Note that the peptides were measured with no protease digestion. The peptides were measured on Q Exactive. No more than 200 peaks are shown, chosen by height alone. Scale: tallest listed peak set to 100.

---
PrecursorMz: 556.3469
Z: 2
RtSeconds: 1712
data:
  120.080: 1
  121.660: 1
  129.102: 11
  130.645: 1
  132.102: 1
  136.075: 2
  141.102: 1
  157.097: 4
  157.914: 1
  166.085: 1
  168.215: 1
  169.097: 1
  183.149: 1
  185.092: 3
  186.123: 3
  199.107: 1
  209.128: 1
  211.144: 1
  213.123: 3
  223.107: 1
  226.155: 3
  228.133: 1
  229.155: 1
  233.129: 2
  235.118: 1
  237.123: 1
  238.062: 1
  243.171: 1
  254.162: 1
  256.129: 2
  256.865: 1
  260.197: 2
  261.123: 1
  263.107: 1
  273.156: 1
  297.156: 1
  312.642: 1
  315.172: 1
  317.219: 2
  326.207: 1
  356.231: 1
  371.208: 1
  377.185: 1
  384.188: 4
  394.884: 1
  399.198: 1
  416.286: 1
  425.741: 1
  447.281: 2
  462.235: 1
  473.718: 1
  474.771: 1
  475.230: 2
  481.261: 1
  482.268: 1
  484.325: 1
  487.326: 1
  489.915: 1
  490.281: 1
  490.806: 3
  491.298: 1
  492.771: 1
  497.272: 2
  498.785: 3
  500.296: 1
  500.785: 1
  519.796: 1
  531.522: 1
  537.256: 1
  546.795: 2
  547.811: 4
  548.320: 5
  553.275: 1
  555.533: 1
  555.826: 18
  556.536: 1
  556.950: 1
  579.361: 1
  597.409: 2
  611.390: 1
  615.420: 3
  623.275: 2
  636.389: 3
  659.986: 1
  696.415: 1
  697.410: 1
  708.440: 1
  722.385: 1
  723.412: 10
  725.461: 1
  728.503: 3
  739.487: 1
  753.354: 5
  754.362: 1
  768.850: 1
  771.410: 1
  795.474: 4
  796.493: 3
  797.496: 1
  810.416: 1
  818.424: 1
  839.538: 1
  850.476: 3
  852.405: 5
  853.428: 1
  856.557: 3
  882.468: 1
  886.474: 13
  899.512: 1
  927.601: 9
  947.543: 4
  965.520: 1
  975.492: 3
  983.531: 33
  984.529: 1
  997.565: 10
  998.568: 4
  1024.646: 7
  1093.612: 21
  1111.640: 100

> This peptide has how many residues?
A total of 11 residues.

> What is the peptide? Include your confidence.
SPAQIKAVGKL
Confidence: 99%
Next best: none in contention

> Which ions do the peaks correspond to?
mz,ion
132.102,y1
260.197,y2
317.219,y3
416.286,y4
487.326,y5
615.420,y6
728.503,y7
856.557,y8
927.601,y9
1024.646,y10
185.092,b2
256.129,b3
384.188,b4
497.272,b5
795.474,b8
243.171,y2-NH3
839.538,y8-NH3
157.097,a2
228.133,a3

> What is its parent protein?
E1A-binding protein p400 (EP400, Q96L91), residues 2802 to 2812.

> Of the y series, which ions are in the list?
y1, y2, y3, y4, y5, y6, y7, y8, y9 and y10.

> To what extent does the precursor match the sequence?
Error +2.8 ppm vs. calculated m/z 556.3453.

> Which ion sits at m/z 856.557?
m/z 856.557 is assigned as y8, that is, the last 8 residues (QIKAVGKL), charge 1+.